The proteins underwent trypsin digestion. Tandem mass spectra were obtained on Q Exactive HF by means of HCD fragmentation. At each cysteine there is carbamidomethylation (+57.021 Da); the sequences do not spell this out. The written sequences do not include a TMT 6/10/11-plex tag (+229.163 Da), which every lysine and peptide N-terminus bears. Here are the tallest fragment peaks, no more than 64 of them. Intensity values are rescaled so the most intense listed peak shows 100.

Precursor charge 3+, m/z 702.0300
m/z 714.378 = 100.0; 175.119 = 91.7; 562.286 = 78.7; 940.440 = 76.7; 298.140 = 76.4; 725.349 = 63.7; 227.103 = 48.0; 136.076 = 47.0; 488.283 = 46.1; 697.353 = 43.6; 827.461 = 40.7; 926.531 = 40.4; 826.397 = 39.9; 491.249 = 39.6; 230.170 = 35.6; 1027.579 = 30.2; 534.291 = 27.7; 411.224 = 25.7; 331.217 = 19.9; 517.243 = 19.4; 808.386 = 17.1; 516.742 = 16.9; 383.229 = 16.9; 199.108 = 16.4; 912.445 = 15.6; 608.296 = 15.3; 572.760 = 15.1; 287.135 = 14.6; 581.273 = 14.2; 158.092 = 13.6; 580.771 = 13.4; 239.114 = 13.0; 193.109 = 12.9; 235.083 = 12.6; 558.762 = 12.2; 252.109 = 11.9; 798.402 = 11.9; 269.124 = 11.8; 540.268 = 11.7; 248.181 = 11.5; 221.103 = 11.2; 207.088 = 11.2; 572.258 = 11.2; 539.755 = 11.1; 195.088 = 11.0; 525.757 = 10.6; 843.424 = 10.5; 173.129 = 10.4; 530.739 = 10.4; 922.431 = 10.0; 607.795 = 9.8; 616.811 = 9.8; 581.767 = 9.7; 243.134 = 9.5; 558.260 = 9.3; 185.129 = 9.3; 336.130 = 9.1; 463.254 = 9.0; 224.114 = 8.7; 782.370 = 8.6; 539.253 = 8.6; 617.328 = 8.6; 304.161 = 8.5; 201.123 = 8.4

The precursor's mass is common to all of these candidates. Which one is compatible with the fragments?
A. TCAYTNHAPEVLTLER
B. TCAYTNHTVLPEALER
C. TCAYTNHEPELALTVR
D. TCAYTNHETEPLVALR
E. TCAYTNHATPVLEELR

Chosen: B (TCAYTNHTVLPEALER). The b and y ion matches total 10 for A, 15 for B, 9 for C, 9 for D and 9 for E.

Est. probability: 0.99
Peak labels:
  175.119 y1 +R
  304.161 y2 +E
  488.283 y4 +AL
  617.328 y5 +E
  714.378 y6 +P
  827.461 y7 +L
  926.531 y8 +V
  1027.579 y9 +T
  331.217 b1 +T
  491.249 b2 +C
  562.286 b3 +A
  725.349 b4 +Y
  826.397 b5 +T
  940.440 b6 +N
  539.253 b7^2 +H
  158.092 y1-17
  287.135 y2-17
  697.353 y6-17
  808.386 b5-18
  922.431 b6-18
  530.739 b7-17^2
  580.771 b8-18^2
  463.254 a2
  534.291 a3
  798.402 a5
  912.445 a6
  173.129 internal-TV-28
  185.129 internal-AL
  199.108 internal-PE-28
  201.123 internal-TV
  221.103 internal-HT-18
  224.114 internal-NH-28
  227.103 internal-PE
  239.114 internal-HT
  243.134 internal-LE
  252.109 internal-NH
  298.140 internal-PEA
  411.224 internal-LPEA
  540.268 internal-PEALE
  136.076 immonium Y
  230.170 tag ion
  539.755 b7^2 13C
  581.273 b8-18^2 13C